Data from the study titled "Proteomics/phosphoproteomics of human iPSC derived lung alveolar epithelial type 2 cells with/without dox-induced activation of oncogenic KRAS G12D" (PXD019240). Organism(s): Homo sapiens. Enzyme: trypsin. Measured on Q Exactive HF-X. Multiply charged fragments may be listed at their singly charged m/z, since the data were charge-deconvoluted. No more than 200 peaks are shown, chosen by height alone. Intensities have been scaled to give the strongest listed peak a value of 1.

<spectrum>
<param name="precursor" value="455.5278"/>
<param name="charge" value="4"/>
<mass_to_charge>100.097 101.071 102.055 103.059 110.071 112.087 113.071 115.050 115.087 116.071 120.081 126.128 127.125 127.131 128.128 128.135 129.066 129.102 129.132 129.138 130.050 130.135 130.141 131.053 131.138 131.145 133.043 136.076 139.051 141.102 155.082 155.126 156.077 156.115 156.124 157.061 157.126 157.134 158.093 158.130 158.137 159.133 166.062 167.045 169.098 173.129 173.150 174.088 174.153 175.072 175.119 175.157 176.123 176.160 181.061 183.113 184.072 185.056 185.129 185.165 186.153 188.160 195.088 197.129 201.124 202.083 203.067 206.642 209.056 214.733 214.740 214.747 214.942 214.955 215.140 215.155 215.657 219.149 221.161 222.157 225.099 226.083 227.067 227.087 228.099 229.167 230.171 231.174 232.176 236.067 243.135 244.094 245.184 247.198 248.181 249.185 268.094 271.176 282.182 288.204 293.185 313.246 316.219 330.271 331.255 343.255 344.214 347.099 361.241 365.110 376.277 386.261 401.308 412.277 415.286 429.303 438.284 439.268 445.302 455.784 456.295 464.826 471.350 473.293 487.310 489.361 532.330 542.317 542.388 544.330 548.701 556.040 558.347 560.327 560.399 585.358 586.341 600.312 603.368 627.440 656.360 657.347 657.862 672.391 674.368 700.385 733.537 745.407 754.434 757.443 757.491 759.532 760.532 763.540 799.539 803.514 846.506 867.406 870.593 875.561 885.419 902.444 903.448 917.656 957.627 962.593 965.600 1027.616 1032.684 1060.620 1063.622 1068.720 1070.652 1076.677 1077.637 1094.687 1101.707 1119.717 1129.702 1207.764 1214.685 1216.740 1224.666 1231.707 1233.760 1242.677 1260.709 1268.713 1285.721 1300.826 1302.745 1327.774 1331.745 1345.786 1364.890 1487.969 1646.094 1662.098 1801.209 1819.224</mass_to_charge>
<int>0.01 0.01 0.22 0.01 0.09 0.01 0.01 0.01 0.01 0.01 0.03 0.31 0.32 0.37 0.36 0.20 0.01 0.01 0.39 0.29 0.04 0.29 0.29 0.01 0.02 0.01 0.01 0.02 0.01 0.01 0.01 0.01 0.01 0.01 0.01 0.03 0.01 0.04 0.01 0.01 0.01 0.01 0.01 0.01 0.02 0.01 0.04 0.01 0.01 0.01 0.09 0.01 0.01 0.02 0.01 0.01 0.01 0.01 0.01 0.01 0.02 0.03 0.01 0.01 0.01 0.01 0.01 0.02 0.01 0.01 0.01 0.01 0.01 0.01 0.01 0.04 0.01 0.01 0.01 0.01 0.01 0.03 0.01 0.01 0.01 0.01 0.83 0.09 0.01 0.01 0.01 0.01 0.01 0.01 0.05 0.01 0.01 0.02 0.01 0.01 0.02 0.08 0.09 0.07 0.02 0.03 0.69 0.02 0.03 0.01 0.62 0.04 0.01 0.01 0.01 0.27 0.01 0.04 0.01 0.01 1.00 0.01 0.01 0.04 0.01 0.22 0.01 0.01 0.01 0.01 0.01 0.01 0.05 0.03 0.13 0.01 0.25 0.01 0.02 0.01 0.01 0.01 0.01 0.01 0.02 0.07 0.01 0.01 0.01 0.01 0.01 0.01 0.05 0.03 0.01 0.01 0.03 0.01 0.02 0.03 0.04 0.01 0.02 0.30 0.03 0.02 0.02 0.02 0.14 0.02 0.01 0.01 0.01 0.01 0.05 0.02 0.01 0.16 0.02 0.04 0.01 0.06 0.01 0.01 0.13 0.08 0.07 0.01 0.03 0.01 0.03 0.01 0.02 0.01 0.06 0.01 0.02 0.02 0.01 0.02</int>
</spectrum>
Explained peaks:
  376.28 y1
  489.36 y2
  245.18 y2(2+)
  560.40 y3
  917.66 y4
  1032.68 y5
  1119.72 y6
  1233.76 y7
  344.21 b1
  586.34 b3
  700.39 b4
  902.44 b6
  471.35 y2-H2O
  542.39 y3-H2O
  1101.71 y6-H2O
  1216.74 y7-NH3
  1345.79 y8-NH3
  885.42 b6-NH3
  1242.68 b7-NH3
  316.22 a1
  429.30 a2
  558.35 a3
  672.39 a4
  157.13 int. AI-CO
  174.09 int. NS-CO
  175.07 int. SD-CO
  184.07 int. NS-H2O
  185.06 int. SD-H2O
  185.13 int. AI
  202.08 int. NS
  203.07 int. SD
  215.14 int. IE-CO
  226.08 int. EN-H2O
  243.14 int. IE
  244.09 int. EN
  445.30 int. DK(+229.16)-CO
  473.29 int. DK(+229.16)
  542.32 int. SDK(+229.16)-H2O
  544.33 int. DK(+229.16)A
  560.33 int. SDK(+229.16)
  674.37 int. NSDK(+229.16)
  102.06 imm(E)
  230.17 tag ion
  126.13 reporter ion
  127.13 reporter ion
  127.13 reporter ion
  128.13 reporter ion
  128.14 reporter ion
  129.13 reporter ion
  129.14 reporter ion
  130.14 reporter ion
  130.14 reporter ion
  131.14 reporter ion
  131.15 reporter ion
  103.06 imm(E) M+1
  158.14 int. AI-CO M+1
  227.09 int. EN-H2O M+1
  231.17 tag ion M+1
  232.18 tag ion M+2
Rank 1: (+229.16)-NIENSDK(+229.16)AIK(+229.16), firm
Mods: a TMT 6/10/11-plex tag on the N-terminus, a TMT 6/10/11-plex tag on K7 and a TMT 6/10/11-plex tag on K10
Formula: C71[13C]12H142N17[15N]3O24
Mass error: +0.1 ppm
Explained intensity: 70%
Bonds covered: 8 of 9
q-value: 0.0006
Protein: BAG family molecular chaperone regulator 2 (BAG2, O95816)
Protein positions: 180-189